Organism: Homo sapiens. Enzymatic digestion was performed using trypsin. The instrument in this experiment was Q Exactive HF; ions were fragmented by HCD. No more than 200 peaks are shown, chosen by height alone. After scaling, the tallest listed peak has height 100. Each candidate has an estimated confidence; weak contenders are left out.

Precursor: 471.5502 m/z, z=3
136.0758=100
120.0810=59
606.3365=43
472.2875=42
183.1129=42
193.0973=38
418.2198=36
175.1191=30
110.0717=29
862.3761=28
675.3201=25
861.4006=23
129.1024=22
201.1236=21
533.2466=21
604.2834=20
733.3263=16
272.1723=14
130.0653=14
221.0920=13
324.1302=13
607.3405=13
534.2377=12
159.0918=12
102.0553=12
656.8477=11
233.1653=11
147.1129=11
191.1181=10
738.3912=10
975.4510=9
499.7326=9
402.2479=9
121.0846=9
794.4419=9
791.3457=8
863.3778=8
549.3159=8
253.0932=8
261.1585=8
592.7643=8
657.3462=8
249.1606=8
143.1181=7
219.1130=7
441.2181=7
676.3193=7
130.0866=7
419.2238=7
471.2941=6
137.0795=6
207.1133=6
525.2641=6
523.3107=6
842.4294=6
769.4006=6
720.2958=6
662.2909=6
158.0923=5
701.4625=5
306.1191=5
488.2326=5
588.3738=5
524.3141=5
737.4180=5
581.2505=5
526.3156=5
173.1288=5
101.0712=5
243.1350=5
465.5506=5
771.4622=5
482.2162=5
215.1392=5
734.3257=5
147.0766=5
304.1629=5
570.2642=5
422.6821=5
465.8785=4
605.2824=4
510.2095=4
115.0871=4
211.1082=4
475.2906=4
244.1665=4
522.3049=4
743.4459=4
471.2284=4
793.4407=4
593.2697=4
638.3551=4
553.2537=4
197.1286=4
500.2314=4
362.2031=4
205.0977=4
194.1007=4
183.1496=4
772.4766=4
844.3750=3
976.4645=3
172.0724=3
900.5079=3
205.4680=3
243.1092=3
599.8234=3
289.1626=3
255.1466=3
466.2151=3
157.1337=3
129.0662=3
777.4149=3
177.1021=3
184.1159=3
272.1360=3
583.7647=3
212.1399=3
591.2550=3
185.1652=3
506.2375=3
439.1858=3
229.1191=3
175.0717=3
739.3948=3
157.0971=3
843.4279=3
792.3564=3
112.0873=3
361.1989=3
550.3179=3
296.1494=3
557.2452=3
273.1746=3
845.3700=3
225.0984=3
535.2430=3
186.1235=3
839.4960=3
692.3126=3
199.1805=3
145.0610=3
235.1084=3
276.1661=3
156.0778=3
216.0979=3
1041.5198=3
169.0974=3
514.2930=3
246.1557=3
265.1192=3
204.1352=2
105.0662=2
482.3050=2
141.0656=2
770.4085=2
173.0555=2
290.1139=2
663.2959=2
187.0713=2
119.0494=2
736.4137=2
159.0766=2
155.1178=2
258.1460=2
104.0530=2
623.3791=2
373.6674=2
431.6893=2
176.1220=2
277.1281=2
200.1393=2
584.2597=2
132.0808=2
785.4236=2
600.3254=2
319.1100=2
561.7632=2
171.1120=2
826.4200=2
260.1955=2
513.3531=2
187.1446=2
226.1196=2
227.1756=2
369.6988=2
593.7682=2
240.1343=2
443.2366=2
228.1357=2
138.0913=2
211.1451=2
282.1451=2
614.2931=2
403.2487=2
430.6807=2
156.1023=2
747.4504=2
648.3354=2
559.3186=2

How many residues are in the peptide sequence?
It contains 12 residues.

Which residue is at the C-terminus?
Arginine, i.e. R.

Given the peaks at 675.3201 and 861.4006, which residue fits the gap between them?
Spacing 186.0805 -> tryptophan (W), residue mass 186.0793.

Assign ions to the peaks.
175.1191 = y1 +R | 361.1989 = y2 +W | 418.2198 = y3 +G | 533.2466 = y4 +D | 604.2834 = y5 +A | 675.3201 = y6 +A | 861.4006 = y7 +W | 499.7326 = y8++ +H | 557.2452 = y9++ +D | 592.7643 = y10++ +A | 229.1191 = b2 +EV | 158.0923 = y1-NH3 | 844.3750 = y7-NH3 | 583.7647 = y10-H2O++ | 211.1082 = b2-H2O | 282.1451 = b3-H2O | 791.3457 = b7-H2O | 862.3761 = b8-H2O | 102.0553 = a1 | 201.1236 = a2 | 465.5506 = parent-H2O+++ | 465.8785 = parent-NH3+++ | 324.1302 = internal ADH | 510.2095 = internal ADHW | 110.0717 = imm(H) | 112.0873 = imm(R-NH3) | 159.0918 = imm(W) | 176.1220 = y1 isotope | 419.2238 = y3 isotope | 466.2151 = parent-NH3+++ isotope | 500.2314 = y8++ isotope | 593.2697 = y10++ isotope | 593.7682 = y10++ 2nd isotope | 605.2824 = y5 isotope | 676.3193 = y6 isotope | 792.3564 = b7-H2O isotope | 863.3778 = b8-H2O isotope

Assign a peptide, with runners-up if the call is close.
EVADHWAADGWR
Est. probability: 99%

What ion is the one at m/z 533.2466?
That's y4 at m/z 533.2466, in other words the last 4 residues (DGWR), charge 1+.

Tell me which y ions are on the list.
y1, y2, y3, y4, y5, y6, y7, y8, y9 and y10.

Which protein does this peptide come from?
Calmegin (CLGN, O14967), residues 434 to 445.

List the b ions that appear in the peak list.
b2.